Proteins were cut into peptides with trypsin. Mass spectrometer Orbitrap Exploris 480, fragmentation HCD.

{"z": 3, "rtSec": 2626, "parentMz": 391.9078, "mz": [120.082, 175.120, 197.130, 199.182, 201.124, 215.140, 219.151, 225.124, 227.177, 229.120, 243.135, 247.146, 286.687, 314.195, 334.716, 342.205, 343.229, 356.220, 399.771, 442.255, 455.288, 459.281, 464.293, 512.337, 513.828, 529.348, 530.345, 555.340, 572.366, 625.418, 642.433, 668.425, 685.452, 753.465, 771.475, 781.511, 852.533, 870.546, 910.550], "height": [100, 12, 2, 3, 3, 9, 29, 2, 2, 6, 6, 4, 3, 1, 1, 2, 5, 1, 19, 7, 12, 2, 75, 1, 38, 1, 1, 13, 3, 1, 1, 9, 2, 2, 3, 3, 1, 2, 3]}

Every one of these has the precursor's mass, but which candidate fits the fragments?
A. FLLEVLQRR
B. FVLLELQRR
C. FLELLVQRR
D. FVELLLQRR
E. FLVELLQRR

Choice D, FVELLLQRR.

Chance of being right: 0.99
Peak labels:
| m/z | ion |
|---|---|
| 120.082 | immonium F |
| 175.120 | y1 |
| 199.182 | internal LL-CO |
| 201.124 | internal VE-CO |
| 215.140 | internal EL-CO |
| 219.151 | a2 |
| 225.124 | internal EL-H2O |
| 227.177 | internal LL |
| 229.120 | internal VE |
| 243.135 | internal EL |
| 247.146 | b2 |
| 286.687 | y4^2 |
| 314.195 | y2-NH3 |
| 334.716 | y5-NH3^2 |
| 342.205 | internal VEL |
| 343.229 | y5^2 |
| 356.220 | internal ELL |
| 399.771 | y6^2 |
| 442.255 | y3-NH3 |
| 455.288 | y7-H2O^2 |
| 459.281 | y3 |
| 464.293 | y7^2 |
| 513.828 | y8^2 |
| 555.340 | y4-NH3 |
| 572.366 | y4 |
| 668.425 | y5-NH3 |
| 685.452 | y5 |
| 781.511 | y6-NH3 |
| 910.550 | y7-NH3 |